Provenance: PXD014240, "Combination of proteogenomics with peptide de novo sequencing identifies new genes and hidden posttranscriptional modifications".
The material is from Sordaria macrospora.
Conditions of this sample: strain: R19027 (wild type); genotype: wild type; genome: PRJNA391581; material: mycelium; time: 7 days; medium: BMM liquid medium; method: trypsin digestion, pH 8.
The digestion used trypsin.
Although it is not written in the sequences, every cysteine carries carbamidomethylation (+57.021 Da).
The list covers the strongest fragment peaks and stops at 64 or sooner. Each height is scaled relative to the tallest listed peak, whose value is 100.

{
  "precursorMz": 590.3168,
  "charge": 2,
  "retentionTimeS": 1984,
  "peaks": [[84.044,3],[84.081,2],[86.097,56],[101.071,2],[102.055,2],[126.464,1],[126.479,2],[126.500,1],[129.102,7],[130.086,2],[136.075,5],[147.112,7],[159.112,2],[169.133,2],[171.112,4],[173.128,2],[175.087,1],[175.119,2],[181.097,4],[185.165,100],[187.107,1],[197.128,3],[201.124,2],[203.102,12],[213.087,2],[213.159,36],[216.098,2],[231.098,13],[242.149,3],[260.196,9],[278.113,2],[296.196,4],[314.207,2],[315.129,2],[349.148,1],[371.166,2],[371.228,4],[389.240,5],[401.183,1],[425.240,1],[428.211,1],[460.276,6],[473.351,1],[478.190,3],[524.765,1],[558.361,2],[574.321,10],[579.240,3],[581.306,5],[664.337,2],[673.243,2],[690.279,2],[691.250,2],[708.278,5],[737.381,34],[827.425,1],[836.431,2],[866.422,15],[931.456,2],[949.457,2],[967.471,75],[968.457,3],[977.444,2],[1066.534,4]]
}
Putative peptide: LVTEYNAELK (99%)
Mods: none; Theoretical neutral mass: 1178.6183 Da; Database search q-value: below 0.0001; Source protein: Trehalose-6-phosphate phosphatase (SMACR_07606, A0A8S9A197); Residues: 897-906
Marked peaks:
- 147.112: y1
- 260.196: y2
- 389.240: y3
- 460.276: y4
- 574.321: y5
- 737.381: y6
- 866.422: y7
- 967.471: y8
- 1066.534: y9
- 213.159: b2
- 314.207: b3
- 129.102: y1-H2O
- 130.086: y1-NH3
- 371.228: y3-H2O
- 949.457: y8-H2O
- 524.765: y9-H2O 2+
- 296.196: b3-H2O
- 425.240: b4-H2O
- 185.165: a2
- 581.306: p-H2O 2+
- 173.128: internal VT-CO
- 201.124: internal VT
- 203.102: internal TE-CO
- 213.087: internal TE-H2O
- 231.098: internal TE
- 278.113: internal YN
- 315.129: internal NAE
- 349.148: internal YNA
- 428.211: internal NAEL
- 478.190: internal EYNA
- 84.044: imm(E-H2O)
- 84.081: imm(K-NH3)
- 86.097: imm(L/I)
- 102.055: imm(E)
- 136.075: imm(Y)